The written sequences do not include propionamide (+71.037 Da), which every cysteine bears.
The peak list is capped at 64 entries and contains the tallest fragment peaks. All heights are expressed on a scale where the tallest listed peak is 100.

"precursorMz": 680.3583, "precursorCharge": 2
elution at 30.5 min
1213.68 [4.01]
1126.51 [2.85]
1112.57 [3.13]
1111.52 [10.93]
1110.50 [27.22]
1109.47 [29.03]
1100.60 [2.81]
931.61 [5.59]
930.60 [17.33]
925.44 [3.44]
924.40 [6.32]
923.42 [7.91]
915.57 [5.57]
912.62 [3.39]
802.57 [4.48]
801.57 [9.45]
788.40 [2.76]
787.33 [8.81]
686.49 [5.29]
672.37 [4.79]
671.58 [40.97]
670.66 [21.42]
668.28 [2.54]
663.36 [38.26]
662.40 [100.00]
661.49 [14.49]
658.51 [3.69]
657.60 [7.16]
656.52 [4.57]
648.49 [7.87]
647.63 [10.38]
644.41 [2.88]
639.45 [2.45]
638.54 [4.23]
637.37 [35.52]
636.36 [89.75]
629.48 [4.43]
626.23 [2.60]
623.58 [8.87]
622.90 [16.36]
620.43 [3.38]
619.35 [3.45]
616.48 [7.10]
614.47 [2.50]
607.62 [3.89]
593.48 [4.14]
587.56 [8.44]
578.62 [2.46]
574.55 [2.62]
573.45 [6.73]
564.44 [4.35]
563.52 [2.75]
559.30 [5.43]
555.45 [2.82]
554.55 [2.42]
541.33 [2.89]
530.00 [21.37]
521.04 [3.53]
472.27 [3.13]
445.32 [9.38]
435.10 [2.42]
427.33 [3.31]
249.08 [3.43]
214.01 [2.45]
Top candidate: DADKEDIKGQIK
Confidence: 99%
PTMs: none
Elemental formula: C57H98N16O22
Calculated monoisotopic mass: 1358.7042 Da
Error: -1.6 ppm
Bond coverage: 10 of 11
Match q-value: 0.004
Protein: Trigger factor (tig, Q180E9)
Protein positions: 402-413
Protein's organism: Clostridioides difficile
Observed mass: 1358.702 Da
Order not fixed by the main ion series: G9-Q10
Peak assignments:
| m/z | ion |
|---|---|
| 427.33 | y4-H2O |
| 445.32 | y4 |
| 530.00 | y9 2+ |
| 541.33 | b5-H2O |
| 555.45 | y5-H2O |
| 559.30 | b5 |
| 573.45 | y5 |
| 574.55 | y5 isotope |
| 587.56 | y10 2+ |
| 622.90 | y11 2+ |
| 671.58 | precursor-H2O 2+ |
| 686.49 | y6 |
| 787.33 | b7 |
| 788.40 | b7 isotope |
| 801.57 | y7 |
| 802.57 | y7 isotope |
| 912.62 | y8-H2O |
| 915.57 | b8 |
| 930.60 | y8 |
| 931.61 | y8 isotope |
| 1100.60 | b10 |
| 1213.68 | b11 |

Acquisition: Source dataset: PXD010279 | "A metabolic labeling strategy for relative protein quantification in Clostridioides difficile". The biological source of the sample is Clostridioides difficile 630. Protein digestion was performed with trypsin. Instrument and fragmentation method: LTQ Orbitrap Velos, CID. Fragment m/z values are accurate only to about 0.5.